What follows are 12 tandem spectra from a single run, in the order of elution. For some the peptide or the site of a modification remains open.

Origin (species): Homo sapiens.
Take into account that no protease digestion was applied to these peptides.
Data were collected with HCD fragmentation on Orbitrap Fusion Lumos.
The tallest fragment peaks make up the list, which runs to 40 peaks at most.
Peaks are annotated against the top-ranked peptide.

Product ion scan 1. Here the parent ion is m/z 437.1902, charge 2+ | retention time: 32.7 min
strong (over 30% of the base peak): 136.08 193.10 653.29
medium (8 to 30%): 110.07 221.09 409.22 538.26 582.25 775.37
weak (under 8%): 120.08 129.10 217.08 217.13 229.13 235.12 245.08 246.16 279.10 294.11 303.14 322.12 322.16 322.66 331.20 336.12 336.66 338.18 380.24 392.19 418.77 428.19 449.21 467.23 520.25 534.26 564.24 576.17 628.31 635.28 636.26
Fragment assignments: no assignments
Sequence: unknown

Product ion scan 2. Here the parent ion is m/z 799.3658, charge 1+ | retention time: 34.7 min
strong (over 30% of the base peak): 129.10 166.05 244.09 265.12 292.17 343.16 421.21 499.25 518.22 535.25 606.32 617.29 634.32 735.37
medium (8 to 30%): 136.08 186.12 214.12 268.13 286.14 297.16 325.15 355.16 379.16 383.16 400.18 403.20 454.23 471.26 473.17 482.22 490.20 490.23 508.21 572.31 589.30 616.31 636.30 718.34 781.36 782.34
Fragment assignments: 166.05 = y1 +M[+15.9949], 265.12 = y2 +V, 379.16 = y3 +N, 421.21 = b4, 535.25 = b5 +N, 634.32 = b6 +V, 403.20 = b4-H2O, 518.22 = b5-NH3, 616.31 = b6-H2O, 617.29 = b6-NH3, 606.32 = a6, 735.37 = prec-CH4SO, 781.36 = prec-H2O, 782.34 = prec-NH3
Sequence: SVFSNVM[+15.9949] (0.65) or GTVYGGVM[+15.9949] (0.10) or YSQVGVM[+15.9949] (0.10)

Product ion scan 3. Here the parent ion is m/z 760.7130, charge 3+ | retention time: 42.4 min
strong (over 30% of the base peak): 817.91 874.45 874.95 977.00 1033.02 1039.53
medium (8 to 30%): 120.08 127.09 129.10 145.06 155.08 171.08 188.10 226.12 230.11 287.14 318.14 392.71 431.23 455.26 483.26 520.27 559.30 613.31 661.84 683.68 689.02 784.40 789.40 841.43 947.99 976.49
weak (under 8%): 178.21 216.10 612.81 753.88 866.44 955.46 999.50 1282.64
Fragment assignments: no assignments
Sequence: no reliable match

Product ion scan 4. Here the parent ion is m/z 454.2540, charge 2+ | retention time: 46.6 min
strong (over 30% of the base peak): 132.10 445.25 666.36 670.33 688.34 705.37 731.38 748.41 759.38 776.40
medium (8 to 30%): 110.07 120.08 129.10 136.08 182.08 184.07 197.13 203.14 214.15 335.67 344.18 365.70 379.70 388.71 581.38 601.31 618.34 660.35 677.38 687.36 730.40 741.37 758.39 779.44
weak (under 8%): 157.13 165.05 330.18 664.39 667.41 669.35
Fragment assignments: 132.10 = y1 +L, 203.14 = y2 +A, 666.36 = y6, 779.44 = y7 +L, 618.34 = b5, 705.37 = b6 +S, 776.40 = b7 +A, 388.71 = b7++, 601.31 = b5-NH3, 687.36 = b6-H2O, 688.34 = b6-NH3, 344.18 = b6-H2O++, 758.39 = b7-H2O, 759.38 = b7-NH3, 379.70 = b7-H2O++, 214.15 = a2, 677.38 = a6, 748.41 = a7, 445.25 = prec-H2O++, 136.08 = imm Y
Sequence: QLRYGSAL (0.90)
PTMs: none | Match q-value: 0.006

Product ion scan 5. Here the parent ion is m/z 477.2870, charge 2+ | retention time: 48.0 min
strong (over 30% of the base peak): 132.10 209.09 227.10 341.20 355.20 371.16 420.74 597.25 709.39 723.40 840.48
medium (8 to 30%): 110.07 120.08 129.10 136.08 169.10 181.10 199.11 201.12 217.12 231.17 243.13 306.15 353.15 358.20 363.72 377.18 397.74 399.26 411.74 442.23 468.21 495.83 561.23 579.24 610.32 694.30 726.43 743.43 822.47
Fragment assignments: 132.10 = y1 +L, 231.17 = y2 +V, 399.26 = y4 +PA, 743.43 = y7 +SKE, 840.48 = y8 +P, 420.74 = y8++, 723.40 = b7, 822.47 = b8 +V, 411.74 = b8++, 355.20 = int(KEP), 442.23 = int(PSKE), 610.32 = int(PSKEPA)
Sequence: IPSKEPAVL (0.90)
PTMs: none | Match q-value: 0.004

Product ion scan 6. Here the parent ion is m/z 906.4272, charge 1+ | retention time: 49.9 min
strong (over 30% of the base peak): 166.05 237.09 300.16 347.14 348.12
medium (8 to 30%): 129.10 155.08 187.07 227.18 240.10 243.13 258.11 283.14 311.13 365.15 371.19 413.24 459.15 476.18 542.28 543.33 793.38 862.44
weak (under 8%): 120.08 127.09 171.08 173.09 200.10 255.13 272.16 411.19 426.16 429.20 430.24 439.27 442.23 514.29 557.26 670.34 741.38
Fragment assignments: 166.05 = y1 +M[+15.9949], 237.09 = y2 +A, 365.15 = y3 +Q, 187.07 = b2 +DA, 300.16 = b3 +L, 413.24 = b4 +L, 542.28 = b5 +E, 670.34 = b6 +Q, 741.38 = b7 +A, 173.09 = y2-CH4SO, 347.14 = y3-H2O, 476.18 = y4-H2O, 272.16 = a3, 514.29 = a5, 200.10 = int(QA), 227.18 = int(LL), 240.10 = int(EQ-H2O), 243.13 = int(LE), 258.11 = int(EQ), 371.19 = int(LEQ), 442.23 = int(LEQA)
Sequence: DALLEQAM[+15.9949] (0.95)
PTMs: oxidation on M8 | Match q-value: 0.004

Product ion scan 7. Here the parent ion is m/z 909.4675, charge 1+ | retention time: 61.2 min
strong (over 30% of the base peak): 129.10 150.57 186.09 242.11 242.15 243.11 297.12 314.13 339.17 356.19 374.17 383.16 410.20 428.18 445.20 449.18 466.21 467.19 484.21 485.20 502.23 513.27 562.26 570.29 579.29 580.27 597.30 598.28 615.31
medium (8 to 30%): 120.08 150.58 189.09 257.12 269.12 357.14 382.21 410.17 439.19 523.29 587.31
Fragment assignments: 189.09 = b2 +ST, 374.17 = b4 +AN, 445.20 = b5 +A, 502.23 = b6 +G, 615.31 = b7 +L, 357.14 = b4-NH3, 428.18 = b5-NH3, 484.21 = b6-H2O, 485.20 = b6-NH3, 597.30 = b7-H2O, 598.28 = b7-NH3, 587.31 = a7, 242.15 = int(AGL), 243.11 = int(NAG), 257.12 = int(ANA), 356.19 = int(NAGL)
Sequence: STANAGLLY (0.95)
PTMs: none | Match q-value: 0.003

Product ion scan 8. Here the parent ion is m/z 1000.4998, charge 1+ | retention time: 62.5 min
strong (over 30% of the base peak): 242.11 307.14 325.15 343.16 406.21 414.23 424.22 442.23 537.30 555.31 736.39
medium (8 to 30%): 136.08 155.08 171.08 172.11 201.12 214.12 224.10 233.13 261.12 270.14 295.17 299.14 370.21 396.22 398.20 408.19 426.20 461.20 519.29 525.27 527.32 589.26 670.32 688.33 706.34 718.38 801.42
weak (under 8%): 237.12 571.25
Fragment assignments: 295.17 = y2 +LY, 736.39 = y7, 706.34 = b7, 718.38 = y7-H2O, 589.26 = b6-H2O, 688.33 = b7-H2O, 801.42 = b8-H2O, 237.12 = a2, 136.08 = imm Y
Sequence: YTPGSTVLY (0.85)
PTMs: none | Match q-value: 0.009

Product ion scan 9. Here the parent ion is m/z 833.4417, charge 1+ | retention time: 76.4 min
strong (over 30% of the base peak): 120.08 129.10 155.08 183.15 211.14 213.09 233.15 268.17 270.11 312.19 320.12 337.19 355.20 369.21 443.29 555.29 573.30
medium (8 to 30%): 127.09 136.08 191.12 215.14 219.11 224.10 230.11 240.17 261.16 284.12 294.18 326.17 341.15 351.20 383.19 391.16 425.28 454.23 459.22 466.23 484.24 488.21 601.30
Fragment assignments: 233.15 = y2 +TI, 443.29 = y4 +PI, 219.11 = b2 +AF, 391.16 = b4 +DG, 488.21 = b5 +P, 601.30 = b6 +I, 215.14 = y2-H2O, 425.28 = y4-H2O, 191.12 = a2, 573.30 = a6, 268.17 = int(GPI), 270.11 = int(DGP), 294.18 = int(PIT-H2O), 312.19 = int(PIT), 320.12 = int(FDG), 369.21 = int(GPIT), 383.19 = int(DGPI), 120.08 = imm F
Sequence: AFDGPITI (0.75) or AGFDPLLT (0.10)

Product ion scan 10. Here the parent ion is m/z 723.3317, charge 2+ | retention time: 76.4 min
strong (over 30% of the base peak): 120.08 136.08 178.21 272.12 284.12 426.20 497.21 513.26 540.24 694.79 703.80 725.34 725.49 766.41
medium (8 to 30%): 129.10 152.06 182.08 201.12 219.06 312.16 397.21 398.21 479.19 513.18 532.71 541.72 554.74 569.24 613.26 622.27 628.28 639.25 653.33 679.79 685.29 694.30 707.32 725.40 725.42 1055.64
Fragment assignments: no assignments
Sequence: no reliable match

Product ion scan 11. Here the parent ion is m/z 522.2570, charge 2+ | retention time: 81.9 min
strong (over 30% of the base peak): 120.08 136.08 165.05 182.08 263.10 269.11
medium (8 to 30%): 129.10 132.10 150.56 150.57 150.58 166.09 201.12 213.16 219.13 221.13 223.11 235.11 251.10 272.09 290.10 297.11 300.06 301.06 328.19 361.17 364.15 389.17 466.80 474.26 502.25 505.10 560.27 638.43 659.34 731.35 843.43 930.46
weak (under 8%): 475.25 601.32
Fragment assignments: no assignments
Sequence: none found

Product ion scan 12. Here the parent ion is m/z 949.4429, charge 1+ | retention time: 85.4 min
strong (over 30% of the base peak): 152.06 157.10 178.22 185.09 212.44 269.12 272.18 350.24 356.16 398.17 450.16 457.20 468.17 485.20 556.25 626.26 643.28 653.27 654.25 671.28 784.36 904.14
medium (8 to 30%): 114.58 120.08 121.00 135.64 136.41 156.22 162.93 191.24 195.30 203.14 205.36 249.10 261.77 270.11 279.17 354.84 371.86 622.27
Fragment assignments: 279.17 = y2 +IF, 185.09 = b2 +SP, 356.16 = b4 +GN, 485.20 = b5 +E, 671.28 = b6 +W, 784.36 = b7 +I, 468.17 = b5-NH3, 653.27 = b6-H2O, 654.25 = b6-NH3, 157.10 = a2, 457.20 = a5, 643.28 = a6, 269.12 = int(PGN), 398.17 = int(PGNE), 120.08 = imm F
Sequence: SPGNEWIF (0.95)
PTMs: none | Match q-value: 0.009